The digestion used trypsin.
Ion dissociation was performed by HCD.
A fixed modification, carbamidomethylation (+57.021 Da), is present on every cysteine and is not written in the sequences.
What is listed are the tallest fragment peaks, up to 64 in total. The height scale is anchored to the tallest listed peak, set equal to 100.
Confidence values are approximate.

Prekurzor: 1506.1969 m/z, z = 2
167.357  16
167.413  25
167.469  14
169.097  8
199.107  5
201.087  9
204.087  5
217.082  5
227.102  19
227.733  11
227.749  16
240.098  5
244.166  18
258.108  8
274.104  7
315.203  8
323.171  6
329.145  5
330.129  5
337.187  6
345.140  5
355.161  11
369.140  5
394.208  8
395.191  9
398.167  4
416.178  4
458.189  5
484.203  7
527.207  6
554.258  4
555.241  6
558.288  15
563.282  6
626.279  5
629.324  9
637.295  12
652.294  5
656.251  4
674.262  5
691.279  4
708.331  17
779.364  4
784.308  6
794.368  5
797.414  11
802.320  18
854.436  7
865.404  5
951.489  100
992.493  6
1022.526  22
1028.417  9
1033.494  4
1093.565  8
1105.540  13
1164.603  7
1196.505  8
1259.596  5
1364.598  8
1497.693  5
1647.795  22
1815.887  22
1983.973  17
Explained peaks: 951.489 y11 | 1815.887 y20 | 1647.795 y18 | 1022.526 y12 | 227.102 internal PE | 244.166 y2 | 802.320 b8 | 1983.973 y22 | 558.288 y6 | 1105.540 y24++ | 797.414 y9 | 355.161 internal EQP | 395.191 internal PEPA | 629.324 y7 | 1028.417 b10 | 201.087 internal AE | 1093.565 y13 | 169.097 internal PA | 258.108 internal EQ | 1196.505 b12 | 394.208 internal PGPAA | 1364.598 b14 | 315.203 y3 | 1164.603 y14 | 484.203 internal EEQP | 854.436 y10 | 274.104 b3 | 992.493 y22++ | 323.171 internal APGP | 527.207 b6-H2O | 784.308 b8-H2O | 337.187 internal PAPA | 555.241 internal PEQEA | 563.282 internal PEPAPA | 199.107 internal PE-CO | 652.294 internal PAPEQE | 329.145 internal QEA | 626.279 internal PEQEAA | 674.262 b7 | 345.140 b4 | 458.189 internal AEEQ | 330.129 internal AEE | 1497.693 precursor-NH3++ | 240.098 internal EQ-H2O | 217.082 b2 | 398.167 b5-H2O | 416.178 b5 | 656.251 b7-H2O
Ranking:
  SEGAAEEQPEPAPAPEQEAAAPGPAAGGEAPK (0.99)
Mods: none; Formula: C127H195N35O50; Matched intensity: 77%; Bond coverage: 19 of 31; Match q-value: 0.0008; Order not shown by the fragments: S1-E2, P9-E10, P11-A12, P13-A14, P15-E18, P24-A25, G27-E29, P31-K32